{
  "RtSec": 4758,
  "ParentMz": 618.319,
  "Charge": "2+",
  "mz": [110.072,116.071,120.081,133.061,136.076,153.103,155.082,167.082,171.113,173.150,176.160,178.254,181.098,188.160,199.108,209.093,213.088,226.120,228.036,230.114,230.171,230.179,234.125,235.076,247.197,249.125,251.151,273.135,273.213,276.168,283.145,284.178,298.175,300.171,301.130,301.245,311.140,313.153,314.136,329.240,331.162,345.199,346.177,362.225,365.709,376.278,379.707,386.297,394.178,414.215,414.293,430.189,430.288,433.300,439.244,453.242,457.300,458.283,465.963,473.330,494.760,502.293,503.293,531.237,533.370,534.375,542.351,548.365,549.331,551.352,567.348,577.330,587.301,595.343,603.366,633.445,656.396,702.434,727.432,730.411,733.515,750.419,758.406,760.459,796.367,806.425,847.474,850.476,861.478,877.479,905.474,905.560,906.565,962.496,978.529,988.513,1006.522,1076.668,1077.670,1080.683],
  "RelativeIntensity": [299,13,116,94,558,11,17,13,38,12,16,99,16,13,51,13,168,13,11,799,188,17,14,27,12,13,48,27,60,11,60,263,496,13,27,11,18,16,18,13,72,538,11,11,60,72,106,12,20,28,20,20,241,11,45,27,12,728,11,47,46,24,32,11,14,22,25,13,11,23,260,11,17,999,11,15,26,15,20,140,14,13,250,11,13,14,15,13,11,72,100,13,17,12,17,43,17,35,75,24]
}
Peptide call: [+229.1629]-DIHYFTPN (99%)
Modified residues: a TMT 6/10/11-plex tag on the N-terminus; Formula: C55[13C]4H83N12[15N]O16; Backbone bonds with an ion: 7 of 7; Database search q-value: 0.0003; From protein: Sugar fermentation stimulation protein homolog (sfsA, B8FZM2); Protein's organism: Desulfitobacterium hafniense; Neutral mass: 1234.623 Da; Termini: one end was not made by the enzyme; Residues whose order the peaks leave open: none
Marked peaks: y1 (133.061), y2 (230.114), y3 (331.162), b1 (345.199), b2 (458.283), b3 (595.343), b4 (758.406), b4++ (379.707), b5 (905.474), b5++ (453.242), b6 (1006.522), y2-NH3 (213.088), y3-H2O (313.153), y3-NH3 (314.136), b3-H2O (577.330), b6-H2O (988.513), b6-H2O++ (494.760), a2 (430.288), a3 (567.348), a4 (730.411), a5 (877.479), a6 (978.529), internal TP-CO (171.113), internal TP-H2O (181.098), internal TP (199.108), internal FT (249.125), internal IH (251.151), internal HY-CO (273.135), internal YF-CO (283.145), internal HY (301.130), internal YF (311.140), internal FTP (346.177), internal IHY (414.215), imm(H) (110.072), imm(F) (120.081), imm(Y) (136.076), intact tag (230.171)

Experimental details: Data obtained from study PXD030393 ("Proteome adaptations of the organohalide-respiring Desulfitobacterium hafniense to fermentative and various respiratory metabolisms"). Biological source: Desulfitobacterium hafniense DCB-2. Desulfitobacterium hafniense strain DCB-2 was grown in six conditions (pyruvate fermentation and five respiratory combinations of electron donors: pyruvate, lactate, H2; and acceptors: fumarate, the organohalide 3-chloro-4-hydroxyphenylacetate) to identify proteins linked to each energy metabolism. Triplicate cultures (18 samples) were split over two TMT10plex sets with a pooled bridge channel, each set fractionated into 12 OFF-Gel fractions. Sample conditions: strain: DCB-2; material: cells; extract: OFF-Gel peptide fraction; fraction: 04. Protein cleavage by trypsin. Instrument: Orbitrap Fusion Lumos (fragmentation by HCD).